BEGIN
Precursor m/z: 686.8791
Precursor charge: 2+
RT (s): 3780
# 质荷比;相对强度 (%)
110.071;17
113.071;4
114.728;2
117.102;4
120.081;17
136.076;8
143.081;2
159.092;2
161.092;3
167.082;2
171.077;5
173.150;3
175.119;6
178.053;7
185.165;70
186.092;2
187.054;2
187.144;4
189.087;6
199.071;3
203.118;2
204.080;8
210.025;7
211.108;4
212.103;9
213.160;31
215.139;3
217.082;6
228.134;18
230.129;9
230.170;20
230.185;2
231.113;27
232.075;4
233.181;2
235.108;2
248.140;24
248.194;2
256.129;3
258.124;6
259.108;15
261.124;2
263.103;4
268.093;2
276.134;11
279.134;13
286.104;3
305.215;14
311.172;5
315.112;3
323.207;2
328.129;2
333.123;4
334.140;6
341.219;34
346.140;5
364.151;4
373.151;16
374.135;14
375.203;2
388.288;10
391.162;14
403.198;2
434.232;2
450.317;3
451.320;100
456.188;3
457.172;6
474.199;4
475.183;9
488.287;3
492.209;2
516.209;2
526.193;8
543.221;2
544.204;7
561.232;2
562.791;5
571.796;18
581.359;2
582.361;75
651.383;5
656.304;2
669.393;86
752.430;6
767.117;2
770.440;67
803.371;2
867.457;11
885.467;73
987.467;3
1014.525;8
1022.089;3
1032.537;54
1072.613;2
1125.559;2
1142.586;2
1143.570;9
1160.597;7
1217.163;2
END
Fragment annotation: [(451.32, "y1+ +K(tmtpro)"), (582.36, "y2+ +M"), (669.39, "y3+ +S"), (770.44, "y4+ +T"), (885.47, "y5+ +D"), (1032.54, "y6+ +F"), (1160.60, "y7+ +Q"), (213.16, "b2+ +LV"), (341.22, "b3+ +Q"), (488.29, "b4+ +F"), (651.38, "y3-H2O+"), (752.43, "y4-H2O+"), (867.46, "y5-H2O+"), (434.23, "y5-H2O++"), (1014.53, "y6-H2O+"), (1142.59, "y7-H2O+"), (1143.57, "y7-NH3+"), (571.80, "y7-H2O++"), (323.21, "b3-H2O+"), (185.17, "a2+"), (161.09, "int TS-CO"), (171.08, "int TS-H2O"), (189.09, "int TS"), (199.07, "int DT-H2O"), (217.08, "int DT"), (228.13, "int VQ"), (235.11, "int FD-CO"), (248.14, "int QF-CO"), (263.10, "int FD"), (276.13, "int QF"), (346.14, "int FDT-H2O"), (364.15, "int FDT"), (375.20, "int VQF"), (391.16, "int QFD"), (492.21, "int QFDT"), (120.08, "F immonium"), (305.22, "whole tag")]
Best hit: LVQFDTSMK(tmtpro)
Probability: 99%
Other contenders: n/a
Modifications: a TMTpro tag on K9 | Molecular formula: C55[13C]7H102N12[15N]2O18S | Error: +3.2 ppm | Explained intensity: 70% | Backbone bonds with an ion: 7 of 8 | Precursor neutral mass: 1371.744 Da | Order not fixed by the main ion series: L1-V2

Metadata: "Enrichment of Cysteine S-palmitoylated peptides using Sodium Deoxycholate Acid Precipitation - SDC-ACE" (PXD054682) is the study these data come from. Species listed for the study: Acyrthosiphon pisum and Mus musculus. Experimental condition: material: tissue membrane protein fraction (pooled TMT mix of six tissues); tmt channels: kidney, heart, brain, liver, brown adipose tissue, white adipose tissue (2 replicates each), tissue mixture; extract: SDC-ACE enriched de-palmitoylated peptides; method: TMTpro labelling, high pH RP fractionation, Orbitrap Exploris 480, HCD; fraction: high pH fraction 05. Digested with trypsin. Fragment ions were generated by HCD.